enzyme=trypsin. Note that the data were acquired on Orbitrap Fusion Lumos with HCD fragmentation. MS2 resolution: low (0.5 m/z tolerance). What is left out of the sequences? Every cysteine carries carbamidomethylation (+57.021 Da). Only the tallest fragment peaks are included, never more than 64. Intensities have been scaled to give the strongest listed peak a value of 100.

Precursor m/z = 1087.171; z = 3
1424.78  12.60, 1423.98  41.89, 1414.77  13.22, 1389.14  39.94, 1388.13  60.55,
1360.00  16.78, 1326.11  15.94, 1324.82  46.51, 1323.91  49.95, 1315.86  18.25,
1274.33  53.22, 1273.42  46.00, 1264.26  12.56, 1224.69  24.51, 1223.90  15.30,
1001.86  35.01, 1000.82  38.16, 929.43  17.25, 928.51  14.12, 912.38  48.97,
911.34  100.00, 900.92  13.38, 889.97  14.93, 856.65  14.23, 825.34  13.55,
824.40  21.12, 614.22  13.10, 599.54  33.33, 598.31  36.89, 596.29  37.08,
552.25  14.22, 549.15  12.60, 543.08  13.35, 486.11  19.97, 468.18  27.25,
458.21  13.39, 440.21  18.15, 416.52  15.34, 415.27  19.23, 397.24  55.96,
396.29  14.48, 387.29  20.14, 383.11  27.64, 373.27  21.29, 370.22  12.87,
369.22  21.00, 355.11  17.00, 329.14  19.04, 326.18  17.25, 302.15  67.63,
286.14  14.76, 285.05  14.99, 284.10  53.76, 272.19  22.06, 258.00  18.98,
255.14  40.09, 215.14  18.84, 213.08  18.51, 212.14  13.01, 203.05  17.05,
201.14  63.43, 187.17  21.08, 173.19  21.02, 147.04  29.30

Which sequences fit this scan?
AETLAGATVDDTDGSSGTRELWDSPEPASAPR (confidence 0.99)

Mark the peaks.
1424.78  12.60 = unassigned, 1423.98  41.89 = unassigned, 1414.77  13.22 = unassigned, 1389.14  39.94 = unassigned, 1388.13  60.55 = unassigned,
1360.00  16.78 = unassigned, 1326.11  15.94 = unassigned, 1324.82  46.51 = unassigned, 1323.91  49.95 = y25^2, 1315.86  18.25 = unassigned,
1274.33  53.22 = unassigned, 1273.42  46.00 = y24^2, 1264.26  12.56 = y24-H2O^2, 1224.69  24.51 = unassigned, 1223.90  15.30 = y23^2,
1001.86  35.01 = unassigned, 1000.82  38.16 = y19^2, 929.43  17.25 = b10, 928.51  14.12 = y17^2, 912.38  48.97 = y9 M+1,
911.34  100.00 = y9, 900.92  13.38 = unassigned, 889.97  14.93 = unassigned, 856.65  14.23 = y15^2, 825.34  13.55 = unassigned,
824.40  21.12 = y8, 614.22  13.10 = b7, 599.54  33.33 = unassigned, 598.31  36.89 = y6, 596.29  37.08 = b7-H2O,
552.25  14.22 = unassigned, 549.15  12.60 = unassigned, 543.08  13.35 = unassigned, 486.11  19.97 = unassigned, 468.18  27.25 = b5-H2O,
458.21  13.39 = unassigned, 440.21  18.15 = unassigned, 416.52  15.34 = unassigned, 415.27  19.23 = b4, 397.24  55.96 = b4-H2O,
396.29  14.48 = unassigned, 387.29  20.14 = a4, 383.11  27.64 = unassigned, 373.27  21.29 = unassigned, 370.22  12.87 = unassigned,
369.22  21.00 = unassigned, 355.11  17.00 = unassigned, 329.14  19.04 = unassigned, 326.18  17.25 = y3-NH3, 302.15  67.63 = b3,
286.14  14.76 = unassigned, 285.05  14.99 = unassigned, 284.10  53.76 = b3-H2O, 272.19  22.06 = y2, 258.00  18.98 = unassigned,
255.14  40.09 = y2-NH3, 215.14  18.84 = unassigned, 213.08  18.51 = unassigned, 212.14  13.01 = unassigned, 203.05  17.05 = unassigned,
201.14  63.43 = b2, 187.17  21.08 = unassigned, 173.19  21.02 = a2, 147.04  29.30 = unassigned

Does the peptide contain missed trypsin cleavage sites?
Missed cleavages: 1; C-terminal to R19.

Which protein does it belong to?
FH1/FH2 domain-containing protein 1 (Fhod1, Q6P9Q4), residues 467 to 498.